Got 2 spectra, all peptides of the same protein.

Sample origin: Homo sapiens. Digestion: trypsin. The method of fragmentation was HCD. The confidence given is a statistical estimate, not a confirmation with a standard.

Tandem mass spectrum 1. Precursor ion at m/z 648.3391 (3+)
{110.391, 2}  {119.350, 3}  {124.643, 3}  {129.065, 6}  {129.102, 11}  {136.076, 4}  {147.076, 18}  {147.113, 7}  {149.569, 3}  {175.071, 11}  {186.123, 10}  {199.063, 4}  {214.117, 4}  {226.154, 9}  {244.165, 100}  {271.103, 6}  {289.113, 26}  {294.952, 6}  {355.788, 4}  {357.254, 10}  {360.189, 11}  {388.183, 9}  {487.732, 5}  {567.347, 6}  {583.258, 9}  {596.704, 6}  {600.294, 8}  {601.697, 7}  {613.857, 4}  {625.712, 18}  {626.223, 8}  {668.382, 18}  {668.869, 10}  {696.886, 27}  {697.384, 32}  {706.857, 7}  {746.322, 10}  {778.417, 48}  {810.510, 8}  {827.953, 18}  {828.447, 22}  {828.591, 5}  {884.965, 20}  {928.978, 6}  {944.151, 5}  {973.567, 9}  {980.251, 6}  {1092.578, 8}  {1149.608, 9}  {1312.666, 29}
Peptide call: SSNVYGPHQYPEKVIPK, confident, 99%
Matched peaks:
  147.113 y1+
  244.165 y2+
  357.254 y3+
  810.510 y7+
  973.567 y8+
  668.382 y11++
  696.886 y12++
  778.417 y13++
  827.953 y14++
  884.965 y15++
  175.071 b2+
  289.113 b3+
  388.183 b4+
  129.102 y1-H2O+
  226.154 y2-H2O+
  271.103 b3-H2O+
  147.076 a2+
  360.189 a4+
  186.123 internal-NV-CO
  214.117 internal-NV
  567.347 internal-PEKVI
  136.076 immonium Y
  697.384 y12++ isotope

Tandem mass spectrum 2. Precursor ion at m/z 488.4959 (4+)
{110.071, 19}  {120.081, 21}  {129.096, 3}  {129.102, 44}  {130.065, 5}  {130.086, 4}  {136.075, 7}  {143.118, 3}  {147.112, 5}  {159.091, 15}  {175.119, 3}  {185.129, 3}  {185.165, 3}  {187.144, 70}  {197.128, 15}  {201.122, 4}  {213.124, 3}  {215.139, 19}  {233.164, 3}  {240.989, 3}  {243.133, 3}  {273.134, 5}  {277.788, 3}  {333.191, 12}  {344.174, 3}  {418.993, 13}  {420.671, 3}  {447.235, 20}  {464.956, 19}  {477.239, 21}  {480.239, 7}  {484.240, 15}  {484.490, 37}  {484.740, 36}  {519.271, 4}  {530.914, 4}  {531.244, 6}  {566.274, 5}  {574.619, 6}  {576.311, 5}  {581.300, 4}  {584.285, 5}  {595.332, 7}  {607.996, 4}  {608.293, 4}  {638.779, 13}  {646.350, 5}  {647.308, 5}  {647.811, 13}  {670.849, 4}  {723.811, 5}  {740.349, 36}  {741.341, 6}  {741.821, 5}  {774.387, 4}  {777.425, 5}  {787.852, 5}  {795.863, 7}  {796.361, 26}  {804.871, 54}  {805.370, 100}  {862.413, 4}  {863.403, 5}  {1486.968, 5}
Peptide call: KTIEWYRENFHNWK, confident, 99%
Matched peaks:
  147.112 y1+
  333.191 y2+
  447.235 y3+
  647.308 y9++
  740.349 y10++
  804.871 y11++
  608.293 y13+++
  129.102 y1-H2O+
  130.086 y1-NH3+
  795.863 y11-H2O++
  796.361 y11-NH3++
  213.124 b2-NH3+
  484.240 precursor-NH3++++
  110.071 immonium H
  120.081 immonium F
  136.075 immonium Y
  159.091 immonium W
  805.370 y11++ isotope

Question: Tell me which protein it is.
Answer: dTDP-D-glucose 4,6-dehydratase (TGDS, O95455).

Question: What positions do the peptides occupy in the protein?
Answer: SSNVYGPHQYPEKVIPK (193-209), KTIEWYRENFHNWK (326-339).

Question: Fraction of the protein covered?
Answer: The peptides include 31 of the 350 residues of the protein (9%).